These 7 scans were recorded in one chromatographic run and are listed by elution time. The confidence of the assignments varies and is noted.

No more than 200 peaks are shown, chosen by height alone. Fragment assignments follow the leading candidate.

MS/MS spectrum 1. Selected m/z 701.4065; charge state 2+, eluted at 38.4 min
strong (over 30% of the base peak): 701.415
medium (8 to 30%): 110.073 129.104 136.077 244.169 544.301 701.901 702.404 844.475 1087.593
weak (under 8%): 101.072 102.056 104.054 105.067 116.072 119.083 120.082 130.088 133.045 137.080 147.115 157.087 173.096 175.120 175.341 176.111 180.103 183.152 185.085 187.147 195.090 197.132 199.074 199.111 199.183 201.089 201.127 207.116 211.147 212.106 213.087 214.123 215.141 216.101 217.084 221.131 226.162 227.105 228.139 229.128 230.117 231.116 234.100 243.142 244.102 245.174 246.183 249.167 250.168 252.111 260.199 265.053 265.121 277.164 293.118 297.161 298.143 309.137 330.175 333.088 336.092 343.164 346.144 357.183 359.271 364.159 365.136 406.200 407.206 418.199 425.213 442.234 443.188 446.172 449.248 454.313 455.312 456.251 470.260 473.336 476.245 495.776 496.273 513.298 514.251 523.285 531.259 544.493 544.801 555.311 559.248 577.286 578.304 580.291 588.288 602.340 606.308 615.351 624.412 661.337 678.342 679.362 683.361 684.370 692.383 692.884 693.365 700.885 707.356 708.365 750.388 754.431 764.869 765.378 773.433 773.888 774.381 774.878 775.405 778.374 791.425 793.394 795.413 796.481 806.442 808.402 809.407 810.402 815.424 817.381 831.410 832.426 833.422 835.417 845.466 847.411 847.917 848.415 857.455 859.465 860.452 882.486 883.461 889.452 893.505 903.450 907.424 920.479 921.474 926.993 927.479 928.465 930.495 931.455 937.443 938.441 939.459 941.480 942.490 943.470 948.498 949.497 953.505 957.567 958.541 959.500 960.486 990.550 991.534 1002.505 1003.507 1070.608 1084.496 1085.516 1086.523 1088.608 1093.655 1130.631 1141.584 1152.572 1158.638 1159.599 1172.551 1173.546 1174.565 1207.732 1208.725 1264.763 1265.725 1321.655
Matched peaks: y1 (147.115); y2 (244.169); y4 (454.313); y6 (624.412); y13 (1207.732); b2 (195.090); b3 (252.111); b4 (309.137); b7 (606.308); b8 (707.356); b10 (835.417); b11 (948.498); b12^2 (523.285); b13 (1158.638); y1-H2O (129.104); y1-NH3 (130.088); b3-H2O (234.100); b7-H2O (588.288); b11-H2O (930.495); a8 (679.362); precursor-NH3^2 (692.884); int. GGP (212.106); int. TAG (230.117); immonium H (110.073); y2+i (245.174); b11+i (949.497); y13+i (1208.725)
Match: HGGGPTVTAGLPLPK
Estimated probability: 99%
Mass error: +14.9 ppm | Measured neutral mass: 1400.798 Da

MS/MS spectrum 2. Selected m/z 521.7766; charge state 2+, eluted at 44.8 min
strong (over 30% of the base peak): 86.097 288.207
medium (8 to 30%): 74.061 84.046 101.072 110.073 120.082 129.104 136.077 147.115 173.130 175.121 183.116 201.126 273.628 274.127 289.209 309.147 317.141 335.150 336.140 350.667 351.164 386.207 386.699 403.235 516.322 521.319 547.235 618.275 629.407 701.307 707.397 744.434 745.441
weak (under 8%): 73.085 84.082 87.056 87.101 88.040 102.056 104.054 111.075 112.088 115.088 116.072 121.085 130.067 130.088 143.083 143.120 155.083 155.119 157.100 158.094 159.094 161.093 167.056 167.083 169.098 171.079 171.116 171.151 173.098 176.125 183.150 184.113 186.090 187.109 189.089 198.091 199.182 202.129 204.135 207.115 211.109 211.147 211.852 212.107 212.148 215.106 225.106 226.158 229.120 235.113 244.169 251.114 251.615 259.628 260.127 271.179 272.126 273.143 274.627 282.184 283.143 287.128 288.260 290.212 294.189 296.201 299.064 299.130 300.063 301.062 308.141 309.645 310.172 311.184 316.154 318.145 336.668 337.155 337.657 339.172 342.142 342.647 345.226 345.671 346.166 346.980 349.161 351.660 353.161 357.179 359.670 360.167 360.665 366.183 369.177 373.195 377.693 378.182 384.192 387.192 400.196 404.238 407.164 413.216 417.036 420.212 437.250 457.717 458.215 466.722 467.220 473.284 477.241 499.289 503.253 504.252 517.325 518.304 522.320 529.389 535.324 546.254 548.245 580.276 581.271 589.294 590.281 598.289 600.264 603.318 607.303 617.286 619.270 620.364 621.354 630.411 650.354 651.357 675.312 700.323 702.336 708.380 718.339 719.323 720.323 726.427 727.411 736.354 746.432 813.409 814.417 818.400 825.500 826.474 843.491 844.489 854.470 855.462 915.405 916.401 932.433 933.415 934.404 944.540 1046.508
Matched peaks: y1 (175.121); y2 (288.207); y3 (345.226); y4 (473.284); y5 (620.364); y6 (707.397); y7 (854.470); b2 (189.089); y1-NH3 (158.094); y2-NH3 (271.179); y5-NH3 (603.318); b2-H2O (171.079); a2 (161.093); immonium T (74.061); immonium Q-NH3 (84.046); immonium L/I (86.097); immonium Q (101.072); immonium R-NH3 (112.088); immonium F (120.082); immonium L/I+i (87.101); immonium F+i (121.085); y1+i (176.125); y2+i (289.209); y2+2i (290.212)
Match: STFSFQGLR
Estimated probability: 99%
Mass error: +13.7 ppm | Measured neutral mass: 1041.539 Da

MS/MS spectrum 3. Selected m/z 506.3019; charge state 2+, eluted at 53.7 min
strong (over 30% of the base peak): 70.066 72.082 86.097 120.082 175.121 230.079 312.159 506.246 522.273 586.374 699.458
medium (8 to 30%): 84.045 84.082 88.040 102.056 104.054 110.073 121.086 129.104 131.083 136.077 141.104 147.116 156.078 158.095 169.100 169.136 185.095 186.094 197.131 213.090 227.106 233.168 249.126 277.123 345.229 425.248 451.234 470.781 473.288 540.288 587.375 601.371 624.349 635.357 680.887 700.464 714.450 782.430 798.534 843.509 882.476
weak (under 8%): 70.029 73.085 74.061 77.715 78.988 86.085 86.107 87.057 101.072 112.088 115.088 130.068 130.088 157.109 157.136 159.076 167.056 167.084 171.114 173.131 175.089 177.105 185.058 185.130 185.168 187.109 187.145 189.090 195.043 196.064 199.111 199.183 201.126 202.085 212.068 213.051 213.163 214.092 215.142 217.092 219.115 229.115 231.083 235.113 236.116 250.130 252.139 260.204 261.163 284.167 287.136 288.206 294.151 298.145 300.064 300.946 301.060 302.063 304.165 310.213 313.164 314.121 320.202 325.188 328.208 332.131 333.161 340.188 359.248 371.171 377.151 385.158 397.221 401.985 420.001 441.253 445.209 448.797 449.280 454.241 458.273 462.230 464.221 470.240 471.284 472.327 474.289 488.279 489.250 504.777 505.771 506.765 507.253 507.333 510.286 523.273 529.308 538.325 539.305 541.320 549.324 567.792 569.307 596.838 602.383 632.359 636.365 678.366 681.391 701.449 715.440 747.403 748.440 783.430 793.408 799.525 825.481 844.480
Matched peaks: y1 (175.121); y2 (288.206); y3 (359.248); y4 (472.327); y5 (601.371); y6 (714.450); y7 (843.509); y8^2 (470.781); b2 (169.100); b3 (298.145); y1-H2O (157.109); y1-NH3 (158.095); y7-H2O (825.481); b6-H2O (635.357); a2 (141.104); int. PEI (340.188); immonium P (70.066); immonium E-H2O (84.045); immonium L/I (86.097); immonium E (102.056); immonium R-NH3 (112.088); y8^2+i (471.284); b6-H2O+i (636.365)
Match: APEIELALR
Estimated probability: 85%
Mass error: +13.0 ppm | Measured neutral mass: 1010.589 Da

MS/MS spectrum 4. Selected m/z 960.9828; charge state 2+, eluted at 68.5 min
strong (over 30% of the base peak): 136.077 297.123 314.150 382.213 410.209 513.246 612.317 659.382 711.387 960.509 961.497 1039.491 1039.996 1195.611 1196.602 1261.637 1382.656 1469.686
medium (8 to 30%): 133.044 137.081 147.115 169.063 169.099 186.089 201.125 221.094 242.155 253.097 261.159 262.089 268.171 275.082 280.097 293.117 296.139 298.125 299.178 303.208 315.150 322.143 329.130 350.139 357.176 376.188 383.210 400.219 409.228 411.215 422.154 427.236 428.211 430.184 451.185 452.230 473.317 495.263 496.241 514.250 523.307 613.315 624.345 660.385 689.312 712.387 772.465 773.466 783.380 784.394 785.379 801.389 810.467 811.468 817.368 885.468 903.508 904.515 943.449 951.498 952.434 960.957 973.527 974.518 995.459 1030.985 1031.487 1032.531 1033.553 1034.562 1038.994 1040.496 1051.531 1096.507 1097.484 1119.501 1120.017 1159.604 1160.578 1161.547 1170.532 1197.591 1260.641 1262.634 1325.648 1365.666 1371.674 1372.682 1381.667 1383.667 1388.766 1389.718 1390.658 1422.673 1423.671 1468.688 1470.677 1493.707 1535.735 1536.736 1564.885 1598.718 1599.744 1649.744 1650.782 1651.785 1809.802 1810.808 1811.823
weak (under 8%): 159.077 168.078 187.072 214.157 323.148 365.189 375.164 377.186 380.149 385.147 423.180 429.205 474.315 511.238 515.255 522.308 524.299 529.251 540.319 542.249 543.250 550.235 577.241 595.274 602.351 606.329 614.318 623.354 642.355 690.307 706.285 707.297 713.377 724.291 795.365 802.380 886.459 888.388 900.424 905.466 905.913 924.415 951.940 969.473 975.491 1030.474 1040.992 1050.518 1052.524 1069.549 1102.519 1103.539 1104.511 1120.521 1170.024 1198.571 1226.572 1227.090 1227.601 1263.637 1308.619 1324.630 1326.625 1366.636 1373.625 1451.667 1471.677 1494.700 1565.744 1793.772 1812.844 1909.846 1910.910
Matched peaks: y3 (452.230); y6 (795.365); y7 (924.415); y8 (995.459); y9 (1096.507); y11 (1308.619); y12 (1365.666); y13 (1422.673); y14 (1493.707); b3 (357.176); b4 (428.211); b15 (1469.686); y4-NH3 (550.235); b4-H2O (410.209); b7-H2O (595.274); b16-H2O (1565.744); a2 (201.125); a4 (400.219); immonium Y (136.077); immonium Y+i (137.081); b4-H2O+i (411.215); y13+i (1423.671); b15+i (1470.677); b15+2i (1471.677); y14+i (1494.700)
Match: DIQAAGGIVTAEDLN(+0.98)NYR
Estimated probability: 30%
Measured neutral mass: 1919.951 Da

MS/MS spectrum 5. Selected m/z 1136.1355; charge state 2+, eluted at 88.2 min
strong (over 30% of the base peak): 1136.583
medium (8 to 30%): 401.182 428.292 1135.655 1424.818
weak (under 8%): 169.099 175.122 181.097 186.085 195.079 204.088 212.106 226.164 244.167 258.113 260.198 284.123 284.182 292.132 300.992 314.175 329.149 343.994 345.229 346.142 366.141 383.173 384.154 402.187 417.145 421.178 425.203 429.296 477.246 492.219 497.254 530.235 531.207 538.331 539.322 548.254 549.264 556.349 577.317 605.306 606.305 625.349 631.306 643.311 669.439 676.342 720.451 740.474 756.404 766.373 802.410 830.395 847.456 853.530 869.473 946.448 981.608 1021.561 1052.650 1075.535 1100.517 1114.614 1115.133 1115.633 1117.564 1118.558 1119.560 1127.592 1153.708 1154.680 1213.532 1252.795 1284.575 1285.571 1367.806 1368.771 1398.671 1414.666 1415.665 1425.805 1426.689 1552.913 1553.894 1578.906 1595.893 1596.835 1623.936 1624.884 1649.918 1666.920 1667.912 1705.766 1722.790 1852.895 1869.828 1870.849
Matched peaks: y2 (260.198); y4 (428.292); y5 (556.349); y6 (669.439); y7 (740.474); y9 (981.608); y10 (1052.650); y11 (1153.708); y12 (1252.795); y13 (1367.806); y14 (1424.818); y15 (1595.893); b2 (292.132); b3 (421.178); b4 (492.219); b5 (605.306); b6 (676.342); b10 (1118.558); y5-NH3 (539.322); y15-NH3 (1578.906); y16-NH3 (1649.918); b7-NH3 (830.395); precursor-NH3^2 (1127.592); int. EAL (314.175); int. QEA (329.149); y4+i (429.296); b5+i (606.305); b10+i (1119.560)
Match: YQEALAK(+43.01)GDVTAQIALQPALK
Estimated probability: 90%
Mass error: +12.9 ppm | Measured neutral mass: 2270.256 Da

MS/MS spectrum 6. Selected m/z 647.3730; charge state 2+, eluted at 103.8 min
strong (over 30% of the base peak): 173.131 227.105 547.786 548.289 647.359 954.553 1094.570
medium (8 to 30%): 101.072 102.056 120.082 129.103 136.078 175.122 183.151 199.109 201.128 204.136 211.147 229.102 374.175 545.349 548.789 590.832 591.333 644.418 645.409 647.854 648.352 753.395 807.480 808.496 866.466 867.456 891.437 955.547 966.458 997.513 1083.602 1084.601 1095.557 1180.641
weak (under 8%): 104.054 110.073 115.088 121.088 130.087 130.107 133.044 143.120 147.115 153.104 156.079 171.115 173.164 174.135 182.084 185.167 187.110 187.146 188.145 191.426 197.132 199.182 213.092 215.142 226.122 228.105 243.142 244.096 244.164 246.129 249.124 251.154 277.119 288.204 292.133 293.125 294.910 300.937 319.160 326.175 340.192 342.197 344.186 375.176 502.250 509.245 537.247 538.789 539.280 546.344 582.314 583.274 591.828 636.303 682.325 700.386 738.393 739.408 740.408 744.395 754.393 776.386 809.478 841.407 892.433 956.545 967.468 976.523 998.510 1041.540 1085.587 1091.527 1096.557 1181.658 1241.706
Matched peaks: y1 (175.122); y2 (288.204); y5 (545.349); y6 (644.418); y7 (807.480); y8 (954.553); y9 (1083.602); y10 (1180.641); y10^2 (590.832); b2 (211.147); b3 (340.192); y10-NH3^2 (582.314); a2 (183.151); int. PEF (374.175); immonium E (102.056); immonium F (120.082); immonium Y (136.078); int. PEF+i (375.176); y10^2+i (591.333); y9+i (1084.601)
Match: IPEFYVGSILR
Estimated probability: 99%
Mass error: +14.3 ppm | Measured neutral mass: 1292.731 Da

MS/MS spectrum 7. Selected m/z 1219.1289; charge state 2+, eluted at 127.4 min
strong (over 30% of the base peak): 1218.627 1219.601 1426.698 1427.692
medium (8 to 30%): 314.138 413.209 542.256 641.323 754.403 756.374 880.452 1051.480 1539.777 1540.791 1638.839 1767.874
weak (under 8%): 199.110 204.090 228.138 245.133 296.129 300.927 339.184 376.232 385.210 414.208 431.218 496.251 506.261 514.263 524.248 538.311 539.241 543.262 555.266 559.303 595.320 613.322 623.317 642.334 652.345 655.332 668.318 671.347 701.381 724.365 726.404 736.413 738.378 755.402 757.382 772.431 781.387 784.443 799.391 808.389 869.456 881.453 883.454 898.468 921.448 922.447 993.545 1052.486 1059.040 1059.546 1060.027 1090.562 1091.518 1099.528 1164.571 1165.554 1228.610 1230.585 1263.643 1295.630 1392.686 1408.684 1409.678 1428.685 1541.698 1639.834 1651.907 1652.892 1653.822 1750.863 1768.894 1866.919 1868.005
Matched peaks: y3 (376.232); y6 (756.374); y7 (869.456); y9 (1099.528); y10 (1228.610); y12 (1426.698); y13 (1539.777); y14 (1638.839); y15 (1767.874); y16 (1866.919); y19^2 (1090.562); b8 (799.391); b9 (898.468); y12-H2O (1408.684); y12-NH3 (1409.678); y15-NH3 (1750.863); b7-H2O (652.345); b8-H2O (781.387); b9-H2O (880.452); b10-H2O (993.545); int. PT (199.110); int. PTD (314.138); y6+i (757.382); b9-H2O+i (881.453); y12+i (1427.692); y12+2i (1428.685); y13+i (1540.791); y14+i (1639.834)
Match: GSIPTDVEVLPTETEIHNEPFL
Estimated probability: 90%
Mass error: +15.3 ppm | Measured neutral mass: 2436.243 Da

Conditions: Derived from Homo sapiens. Experimental condition: strain: HK-2; material: cells. The proteins were cleaved with trypsin. Instrument and fragmentation method: Q Exactive, HCD.